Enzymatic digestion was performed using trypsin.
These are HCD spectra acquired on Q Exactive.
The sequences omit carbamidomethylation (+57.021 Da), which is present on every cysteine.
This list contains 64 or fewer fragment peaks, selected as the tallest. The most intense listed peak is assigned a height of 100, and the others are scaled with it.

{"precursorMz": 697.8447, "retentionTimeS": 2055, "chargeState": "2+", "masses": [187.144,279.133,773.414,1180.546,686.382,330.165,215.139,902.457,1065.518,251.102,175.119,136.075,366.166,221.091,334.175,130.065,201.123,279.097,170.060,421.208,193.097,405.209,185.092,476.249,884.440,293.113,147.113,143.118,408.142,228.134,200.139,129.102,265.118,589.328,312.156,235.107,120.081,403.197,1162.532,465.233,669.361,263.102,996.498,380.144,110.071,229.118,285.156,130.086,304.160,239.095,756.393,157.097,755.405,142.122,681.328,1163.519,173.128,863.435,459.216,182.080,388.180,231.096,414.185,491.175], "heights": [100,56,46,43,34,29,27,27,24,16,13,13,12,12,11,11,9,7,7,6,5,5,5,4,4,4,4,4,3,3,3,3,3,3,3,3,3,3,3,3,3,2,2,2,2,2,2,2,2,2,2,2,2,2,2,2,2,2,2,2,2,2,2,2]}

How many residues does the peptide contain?
The peptide has 12 residues.

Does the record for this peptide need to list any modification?
No modifications to list.

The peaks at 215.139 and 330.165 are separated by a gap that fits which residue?
Delta = 115.026; match: aspartate (D) (residue mass 115.027).

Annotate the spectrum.
136.075 immonium Y
157.097 int. SP-CO
175.119 y1
185.092 int. SP
187.144 a2
201.123 int. LD-CO
215.139 b2
229.118 int. LD
231.096 int. TE
251.102 int. DY-CO
265.118 int. YE-CO
279.097 int. DY
293.113 int. YE
304.160 y2
312.156 b3-H2O
330.165 b3
380.144 int. YES
388.180 y3-NH3
405.209 y3
408.142 int. DYE
459.216 y4-NH3
476.249 y4
589.328 y5
669.361 y6-NH3
686.382 y6
755.405 y7-H2O
756.393 y7-NH3
773.414 y7
884.440 y8-H2O
902.457 y8
1065.518 y9
1162.532 y10-H2O
1163.519 y10-NH3
1180.546 y10

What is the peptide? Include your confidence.
- TLDYESPLATER (0.99)

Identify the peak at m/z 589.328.
Identity of m/z 589.328: y5 - the last 5 residues (LATER), charge 1+.

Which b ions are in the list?
b2 and b3.

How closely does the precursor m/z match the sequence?
The mass error is +1.7 ppm, as the calculated m/z is 697.8435.

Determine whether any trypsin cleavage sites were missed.
None were missed.